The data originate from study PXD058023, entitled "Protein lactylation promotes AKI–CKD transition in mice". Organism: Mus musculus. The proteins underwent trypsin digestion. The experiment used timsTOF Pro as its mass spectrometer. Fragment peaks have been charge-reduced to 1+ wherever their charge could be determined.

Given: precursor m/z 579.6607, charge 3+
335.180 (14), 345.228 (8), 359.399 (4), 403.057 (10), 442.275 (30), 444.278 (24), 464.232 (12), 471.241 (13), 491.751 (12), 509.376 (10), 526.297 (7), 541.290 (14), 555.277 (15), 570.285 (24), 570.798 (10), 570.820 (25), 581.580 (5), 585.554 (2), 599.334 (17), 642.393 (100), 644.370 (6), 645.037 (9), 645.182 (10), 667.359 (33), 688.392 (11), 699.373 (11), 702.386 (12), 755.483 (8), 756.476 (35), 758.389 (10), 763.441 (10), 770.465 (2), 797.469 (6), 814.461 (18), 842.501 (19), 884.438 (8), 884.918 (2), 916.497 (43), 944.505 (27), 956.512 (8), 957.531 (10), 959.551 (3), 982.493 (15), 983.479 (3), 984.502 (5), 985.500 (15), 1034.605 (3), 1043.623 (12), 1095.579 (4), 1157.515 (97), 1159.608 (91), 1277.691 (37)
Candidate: HMAK[hydroxyisobutyryl]LLDSITVPVAR
Confidence in the match: toss-up, 55%
Measured neutral mass: 1735.960 Da
Peaks accounted for: 345.228 y3; 442.275 y4; 491.751 b8^2+; 642.393 y6; 667.359 b5; 755.483 y7; 842.501 y8; 957.531 y9; 982.493 b8; 1095.579 b9; 1277.691 b11-H2O